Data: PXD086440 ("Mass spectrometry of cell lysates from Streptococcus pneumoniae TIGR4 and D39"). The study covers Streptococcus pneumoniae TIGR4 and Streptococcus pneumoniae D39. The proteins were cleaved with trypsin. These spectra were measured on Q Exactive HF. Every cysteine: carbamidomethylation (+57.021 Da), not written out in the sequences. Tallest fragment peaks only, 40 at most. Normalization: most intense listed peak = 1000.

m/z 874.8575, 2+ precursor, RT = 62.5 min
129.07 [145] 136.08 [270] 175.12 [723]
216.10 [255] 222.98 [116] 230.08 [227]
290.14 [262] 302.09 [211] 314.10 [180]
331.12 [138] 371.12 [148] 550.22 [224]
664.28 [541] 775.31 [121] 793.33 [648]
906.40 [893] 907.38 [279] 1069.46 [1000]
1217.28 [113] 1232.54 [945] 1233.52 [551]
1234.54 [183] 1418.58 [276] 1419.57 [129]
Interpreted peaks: 175.12 = y1 +R; 290.14 = y2 +D; 550.22 = y4 +ME; 664.28 = y5 +N; 793.33 = y6 +E; 906.40 = y7 +L; 1069.46 = y8 +Y; 1232.54 = y9 +Y; 1418.58 = y11 +GE; 216.10 = b2 +TN; 331.12 = b3 +D; 775.31 = y6-H2O; 314.10 = b3-NH3; 371.12 = b4-NH3; 230.08 = int ND; 302.09 = int DGE; 136.08 = immonium Y
First choice: TNDGEYYLENMEDR (very high, 99%)
Modifications: none
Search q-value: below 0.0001
From protein: Ribonucleoside-diphosphate reductase (nrdE, A0A0H2ZNG8)
Location: 110-123